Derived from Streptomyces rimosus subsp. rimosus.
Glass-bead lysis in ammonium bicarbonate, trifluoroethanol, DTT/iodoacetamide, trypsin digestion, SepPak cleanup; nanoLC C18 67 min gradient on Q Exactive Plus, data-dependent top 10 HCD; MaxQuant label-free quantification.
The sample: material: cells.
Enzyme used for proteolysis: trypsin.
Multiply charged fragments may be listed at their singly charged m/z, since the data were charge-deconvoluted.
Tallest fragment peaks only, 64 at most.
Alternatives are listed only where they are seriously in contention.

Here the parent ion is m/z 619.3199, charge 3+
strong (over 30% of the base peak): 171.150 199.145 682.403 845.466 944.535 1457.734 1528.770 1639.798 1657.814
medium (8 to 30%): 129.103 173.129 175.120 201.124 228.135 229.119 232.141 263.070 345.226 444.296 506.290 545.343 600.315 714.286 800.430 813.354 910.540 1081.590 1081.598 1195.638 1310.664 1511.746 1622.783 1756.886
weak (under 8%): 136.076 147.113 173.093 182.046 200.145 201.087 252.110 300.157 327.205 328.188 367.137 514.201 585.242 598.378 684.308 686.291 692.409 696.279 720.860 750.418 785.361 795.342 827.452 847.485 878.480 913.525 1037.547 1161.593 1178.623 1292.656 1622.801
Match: VVEAFDNHVYHTVIGR
Probability correct: 99%
Mods: none
Formula: C84H126N24O24
Calculated mass: 1854.9377 Da
Mass error: +0.1 ppm
Intensity explained: 76%
Backbone bonds with an ion: 15 of 15
Taxon: Streptomyces rimosus
Measured neutral mass: 1854.938 Da
Residues whose order the peaks leave open: none
Marked peaks: imm Y 136.08, a(2) 171.15, internal-EA-CO 173.09, internal-TV-CO 173.13, y(1) 175.12, b(2) 199.15, internal-EA 201.09, internal-TV 201.12, internal-VE 229.12, y(2) 232.14, internal-NH 252.11, internal-VEA 300.16, b(3) 328.19, y(3) 345.23, internal-DNH 367.14, y(4) 444.30, y(5) 545.34, y(6) 682.40, y(12)-NH3++ 720.86, y(7)-H2O 827.45, y(7) 845.47, y(8) 944.54, y(9) 1081.59, y(10) 1195.64, y(11)-H2O 1292.66, y(11) 1310.66, y(12) 1457.73, b(13) 1511.75, y(13) 1528.77, y(14)-H2O 1639.80, y(14) 1657.81, y(15) 1756.89